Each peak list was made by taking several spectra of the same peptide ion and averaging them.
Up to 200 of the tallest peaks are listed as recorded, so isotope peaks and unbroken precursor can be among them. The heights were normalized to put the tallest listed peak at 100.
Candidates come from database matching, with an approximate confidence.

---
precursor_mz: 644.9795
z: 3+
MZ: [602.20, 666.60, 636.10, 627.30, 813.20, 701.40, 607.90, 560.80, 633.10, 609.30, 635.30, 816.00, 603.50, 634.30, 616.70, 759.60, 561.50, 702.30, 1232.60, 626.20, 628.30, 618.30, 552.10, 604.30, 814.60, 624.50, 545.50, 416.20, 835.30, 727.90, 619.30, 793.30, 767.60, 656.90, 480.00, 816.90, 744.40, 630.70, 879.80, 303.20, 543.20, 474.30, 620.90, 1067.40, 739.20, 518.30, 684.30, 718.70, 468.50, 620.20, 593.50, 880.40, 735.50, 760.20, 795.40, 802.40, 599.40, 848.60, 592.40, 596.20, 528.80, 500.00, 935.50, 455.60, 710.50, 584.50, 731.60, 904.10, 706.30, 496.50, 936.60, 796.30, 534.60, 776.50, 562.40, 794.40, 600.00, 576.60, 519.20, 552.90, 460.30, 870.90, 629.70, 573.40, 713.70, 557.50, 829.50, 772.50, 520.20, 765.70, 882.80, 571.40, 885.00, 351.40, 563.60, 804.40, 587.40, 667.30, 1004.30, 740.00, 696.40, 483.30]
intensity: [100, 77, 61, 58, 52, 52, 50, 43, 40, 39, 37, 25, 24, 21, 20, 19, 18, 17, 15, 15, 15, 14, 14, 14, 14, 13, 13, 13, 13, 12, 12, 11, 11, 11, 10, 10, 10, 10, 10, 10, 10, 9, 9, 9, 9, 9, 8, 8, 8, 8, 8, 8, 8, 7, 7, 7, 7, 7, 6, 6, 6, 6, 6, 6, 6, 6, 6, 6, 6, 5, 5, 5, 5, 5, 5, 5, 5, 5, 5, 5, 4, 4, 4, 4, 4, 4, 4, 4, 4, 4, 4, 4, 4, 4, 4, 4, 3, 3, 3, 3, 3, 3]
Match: YTSQFWGQSFVGELQR (99%)
Calculated monoisotopic mass: 1931.9166 Da
Share of listed intensity explained: 50%
Residues whose order the peaks leave open: Y1-T2, S3-F5, G7-Q8
Peak identities: 303.20: y2; 416.20: y3; 545.50: y4; 602.20: y5; 701.40: y6; 848.60: y7; 935.50: y8; 468.50: y8^2; 560.80: y10^2; 835.30: y14^2; 627.30: b5; 813.20: b6; 543.20: b9^2; 1232.60: b10; 616.70: b10^2; 666.60: b11^2; 759.60: b13^2; 816.00: b14^2; 879.80: b15^2; 684.30: y6-NH3; 609.30: b5-H2O; 795.40: b6-H2O; 607.90: b10-H2O^2; 628.30: b5 iso1; 702.30: y6 iso1

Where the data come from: Sample origin: Schizosaccharomyces pombe. Precursor fragmentation: CID. Expect fragment mass errors of up to 0.5 m/z.